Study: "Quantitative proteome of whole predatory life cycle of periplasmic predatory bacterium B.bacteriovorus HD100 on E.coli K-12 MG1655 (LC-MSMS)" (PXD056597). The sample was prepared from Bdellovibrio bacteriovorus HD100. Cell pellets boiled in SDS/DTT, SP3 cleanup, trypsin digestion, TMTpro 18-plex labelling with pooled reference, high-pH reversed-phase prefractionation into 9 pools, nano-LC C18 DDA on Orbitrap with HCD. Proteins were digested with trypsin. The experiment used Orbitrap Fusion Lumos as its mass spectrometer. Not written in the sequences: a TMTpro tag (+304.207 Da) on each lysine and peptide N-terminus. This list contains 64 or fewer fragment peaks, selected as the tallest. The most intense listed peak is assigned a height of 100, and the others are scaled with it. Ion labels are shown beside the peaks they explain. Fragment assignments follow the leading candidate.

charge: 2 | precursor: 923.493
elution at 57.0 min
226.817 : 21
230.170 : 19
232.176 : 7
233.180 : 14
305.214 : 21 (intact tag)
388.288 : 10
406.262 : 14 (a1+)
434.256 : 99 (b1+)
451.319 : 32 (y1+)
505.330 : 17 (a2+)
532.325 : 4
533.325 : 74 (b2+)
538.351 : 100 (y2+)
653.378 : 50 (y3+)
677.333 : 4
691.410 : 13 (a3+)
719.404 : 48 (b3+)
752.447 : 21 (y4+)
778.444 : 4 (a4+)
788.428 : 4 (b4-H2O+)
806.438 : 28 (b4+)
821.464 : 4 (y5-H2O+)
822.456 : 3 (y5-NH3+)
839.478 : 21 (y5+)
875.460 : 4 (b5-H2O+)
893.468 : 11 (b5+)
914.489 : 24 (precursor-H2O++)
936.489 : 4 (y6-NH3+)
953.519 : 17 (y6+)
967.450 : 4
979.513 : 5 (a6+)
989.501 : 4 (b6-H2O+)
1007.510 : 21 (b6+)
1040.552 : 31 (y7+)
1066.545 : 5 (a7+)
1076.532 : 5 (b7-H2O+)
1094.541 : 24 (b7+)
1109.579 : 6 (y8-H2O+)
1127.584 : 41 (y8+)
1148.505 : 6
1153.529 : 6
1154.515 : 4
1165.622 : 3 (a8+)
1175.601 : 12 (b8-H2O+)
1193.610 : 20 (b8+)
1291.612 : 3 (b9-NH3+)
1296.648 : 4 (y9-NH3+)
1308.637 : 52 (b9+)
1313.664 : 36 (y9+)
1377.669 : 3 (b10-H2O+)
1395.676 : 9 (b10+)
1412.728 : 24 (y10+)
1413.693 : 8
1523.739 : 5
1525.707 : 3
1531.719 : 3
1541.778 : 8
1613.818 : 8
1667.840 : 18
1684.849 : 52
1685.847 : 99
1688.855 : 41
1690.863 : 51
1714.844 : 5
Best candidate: EVWSSNSVDSK
Estimated confidence: confident
Competing matches: none
Elemental formula: C68[13C]14H130N16[15N]4O27; Calculated mass: 1844.9765 Da; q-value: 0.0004; Measured neutral mass: 1844.971 Da; Stretches of unproven order: none